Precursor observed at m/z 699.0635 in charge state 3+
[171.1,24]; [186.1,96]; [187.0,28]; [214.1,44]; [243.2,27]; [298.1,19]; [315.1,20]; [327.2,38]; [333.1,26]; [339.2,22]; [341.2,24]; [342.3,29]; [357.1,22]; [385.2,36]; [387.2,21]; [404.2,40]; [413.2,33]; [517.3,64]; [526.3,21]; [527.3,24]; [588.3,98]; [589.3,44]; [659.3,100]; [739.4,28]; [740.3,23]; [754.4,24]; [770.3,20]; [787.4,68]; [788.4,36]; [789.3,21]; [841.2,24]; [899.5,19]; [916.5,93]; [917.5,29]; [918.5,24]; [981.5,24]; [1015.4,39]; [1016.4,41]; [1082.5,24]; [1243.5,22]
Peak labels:
| m/z | ion |
|---|---|
| 186.1 | a2 |
| 214.1 | b2 |
| 315.1 | y3-H2O |
| 327.2 | b3 |
| 333.1 | y3 |
| 387.2 | y4-NH3 |
| 404.2 | y4 |
| 517.3 | y5 |
| 588.3 | y6 |
| 589.3 | y6 isotope |
| 659.3 | y7 |
| 739.4 | b7 |
| 754.4 | b14 2+ |
| 770.3 | y8-NH3 |
| 787.4 | y8 |
| 788.4 | y8 isotope |
| 899.5 | y9-NH3 |
| 916.5 | y9 |
| 917.5 | y9 isotope |
| 981.5 | b9 |
| 1015.4 | y10 |
| 1243.5 | y12 |
Peptide candidates:
1. NVIGLEIIEVVEQAAIASAR - very high, 99%
Mods: none; Chemical formula: C92H159N25O30; Monoisotopic mass: 2094.1685 Da; Precursor error: +0.1 ppm; Bond coverage: 13 of 19; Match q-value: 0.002; From protein: D-fructose 1,6-bisphosphatase class 2/sedoheptulose 1,7-bisphosphatase (Tery_0948, Q117I5); Precursor neutral mass: 2094.169 Da; Termini: one end was not made by the enzyme; Order not fixed by the main ion series: N1-V2, G4-I7, S18-R20

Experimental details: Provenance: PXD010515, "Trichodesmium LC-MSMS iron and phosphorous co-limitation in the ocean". The sample was sourced from Trichodesmium erythraeum IMS101. Sample conditions: strain: IMS101. Proteins were proteolysed with trypsin. Data were collected on Orbitrap Fusion. Expect fragment mass errors of up to 0.5 m/z.